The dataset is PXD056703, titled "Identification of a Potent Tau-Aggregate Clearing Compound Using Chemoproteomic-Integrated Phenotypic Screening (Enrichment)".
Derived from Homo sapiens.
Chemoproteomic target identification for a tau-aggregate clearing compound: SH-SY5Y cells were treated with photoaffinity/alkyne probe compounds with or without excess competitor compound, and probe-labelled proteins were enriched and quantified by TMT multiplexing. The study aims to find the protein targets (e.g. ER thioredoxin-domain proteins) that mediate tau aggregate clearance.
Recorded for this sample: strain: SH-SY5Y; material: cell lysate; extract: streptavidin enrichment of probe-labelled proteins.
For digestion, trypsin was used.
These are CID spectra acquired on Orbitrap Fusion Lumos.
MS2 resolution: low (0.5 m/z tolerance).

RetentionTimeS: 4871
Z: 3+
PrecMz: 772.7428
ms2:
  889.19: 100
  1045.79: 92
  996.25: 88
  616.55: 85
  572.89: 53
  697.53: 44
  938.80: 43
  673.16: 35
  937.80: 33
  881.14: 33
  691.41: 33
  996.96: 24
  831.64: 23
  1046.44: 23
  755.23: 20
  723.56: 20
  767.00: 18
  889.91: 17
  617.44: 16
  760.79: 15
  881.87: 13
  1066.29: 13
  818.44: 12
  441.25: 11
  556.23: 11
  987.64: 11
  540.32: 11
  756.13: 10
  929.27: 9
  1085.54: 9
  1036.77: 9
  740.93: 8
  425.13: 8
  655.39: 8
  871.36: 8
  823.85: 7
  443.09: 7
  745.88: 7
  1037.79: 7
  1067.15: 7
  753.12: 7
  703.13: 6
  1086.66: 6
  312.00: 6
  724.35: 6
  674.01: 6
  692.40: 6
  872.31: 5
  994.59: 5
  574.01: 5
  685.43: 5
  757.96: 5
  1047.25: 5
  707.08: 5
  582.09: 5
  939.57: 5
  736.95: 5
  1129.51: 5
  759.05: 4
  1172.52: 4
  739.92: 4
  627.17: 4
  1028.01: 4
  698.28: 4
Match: LLVDVDESTLSPEEQK[TMT6plex]ER [99%]
Elemental formula: C96[13C]4H167N24[15N]O37
Precursor mass error: +0.3 ppm
Bond coverage: 9 of 17
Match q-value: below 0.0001
Source protein: Splicing factor 3B subunit 1 (SF3B1, O75533)
Fragment matches:
m/z 441.25: b4
m/z 540.32: b5
m/z 572.89: y7(2+)
m/z 616.55: y8(2+)
m/z 655.39: b6
m/z 673.16: y9(2+)
m/z 697.53: y16(3+)
m/z 723.56: y10(2+)
m/z 831.64: y12(2+)
m/z 871.36: b8
m/z 872.31: b8 iso1
m/z 889.19: y13(2+)
m/z 938.80: y14(2+)
m/z 996.25: y15(2+)
m/z 1045.79: y16(2+)
m/z 1085.54: b10
m/z 1086.66: b10 iso1
m/z 1172.52: b11